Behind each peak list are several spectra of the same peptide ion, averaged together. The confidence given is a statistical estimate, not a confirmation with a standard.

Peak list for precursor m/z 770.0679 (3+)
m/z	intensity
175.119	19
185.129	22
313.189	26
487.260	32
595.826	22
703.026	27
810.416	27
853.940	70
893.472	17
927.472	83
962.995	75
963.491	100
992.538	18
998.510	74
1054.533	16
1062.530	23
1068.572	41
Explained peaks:
  175.119 y1
  595.826 y10²⁺
  810.416 y14²⁺
  853.940 y15²⁺
  927.472 y16²⁺
  962.995 y17²⁺
  998.510 y18²⁺
  1062.530 y19²⁺
  185.129 b2
  313.189 b3
  963.491 y17²⁺ iso1
Top candidate: LAQAAFSSLNDRTQESLTSIR (90%)
Modifications: none
Theoretical neutral mass: 2307.1819 Da
Bond coverage: 8 of 20
Protein match: Multidrug resistance-like ATP-binding protein MdlA (mdlA, P77265)
Location: 188-208

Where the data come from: The sample is from Escherichia coli. Precursors were fragmented using HCD.